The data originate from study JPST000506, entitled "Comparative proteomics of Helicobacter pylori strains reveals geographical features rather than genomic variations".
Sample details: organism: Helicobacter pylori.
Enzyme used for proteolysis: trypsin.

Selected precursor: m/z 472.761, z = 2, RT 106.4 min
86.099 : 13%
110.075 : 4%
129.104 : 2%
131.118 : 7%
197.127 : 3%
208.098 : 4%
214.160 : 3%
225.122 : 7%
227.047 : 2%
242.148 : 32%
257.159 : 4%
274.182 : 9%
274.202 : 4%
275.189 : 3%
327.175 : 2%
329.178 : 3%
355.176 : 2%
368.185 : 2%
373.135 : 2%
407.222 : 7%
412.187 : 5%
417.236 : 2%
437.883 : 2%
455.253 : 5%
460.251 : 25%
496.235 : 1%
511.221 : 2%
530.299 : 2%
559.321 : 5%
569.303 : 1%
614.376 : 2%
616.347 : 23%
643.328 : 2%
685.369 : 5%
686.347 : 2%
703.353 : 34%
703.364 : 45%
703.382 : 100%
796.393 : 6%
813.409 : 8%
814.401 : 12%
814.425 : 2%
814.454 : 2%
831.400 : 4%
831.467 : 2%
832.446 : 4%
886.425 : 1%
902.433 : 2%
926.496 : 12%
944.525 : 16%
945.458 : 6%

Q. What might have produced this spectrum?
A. LQSGVGEVR - 99%

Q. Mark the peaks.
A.
Imm-L/I 86.099
b(2)-NH3 225.122
b(2) 242.148
y(2)-NH3 257.159
y(2) 274.182
b(3) 329.178
y(8)-H2O 2+ 407.222
y(4) 460.251
y(5) 559.321
y(6) 616.347
y(7)-H2O 685.369
y(7)-NH3 686.347
y(7) 703.382
y(8)-H2O 813.409
y(8)-NH3 814.401